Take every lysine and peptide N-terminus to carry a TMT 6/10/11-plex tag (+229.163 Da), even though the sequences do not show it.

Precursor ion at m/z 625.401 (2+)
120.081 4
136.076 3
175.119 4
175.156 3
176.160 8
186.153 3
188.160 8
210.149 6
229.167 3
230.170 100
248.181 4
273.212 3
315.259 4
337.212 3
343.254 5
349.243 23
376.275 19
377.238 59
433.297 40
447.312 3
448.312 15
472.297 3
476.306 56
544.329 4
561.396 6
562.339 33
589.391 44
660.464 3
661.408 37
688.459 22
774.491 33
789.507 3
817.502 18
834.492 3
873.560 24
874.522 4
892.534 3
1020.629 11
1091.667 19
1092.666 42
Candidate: FVIVEGK
Certainty: 99%
Other possibilities: none close
Mods: only the fixed ones | Calculated mass: 1248.7848 Da | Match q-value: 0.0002 | Protein: Protein lethal(2)essential for life (l(2)efl, P82147) | Organism: Drosophila melanogaster | Observed mass: 1248.787 Da
Annotation:
- immonium F, 120.08
- intact tag, 230.17
- a1+, 349.24
- y1+, 376.28
- b1+, 377.24
- y2+, 433.30
- a2+, 448.31
- b2+, 476.31
- y3-H2O+, 544.33
- a3+, 561.40
- y3+, 562.34
- b3+, 589.39
- a4+, 660.46
- y4+, 661.41
- b4+, 688.46
- y5+, 774.49
- a5+, 789.51
- b5+, 817.50
- y6+, 873.56
- b6+, 874.52

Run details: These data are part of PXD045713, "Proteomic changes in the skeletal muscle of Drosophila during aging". The biological source of the sample is Drosophila melanogaster. Experimental condition: run type: fraction series; strain: w1118; material: thorax (skeletal muscle), male; mixed conditions: age 1 week and 8 weeks; fraction: 8. The sample was digested using trypsin. Acquisition: HCD on Orbitrap Fusion.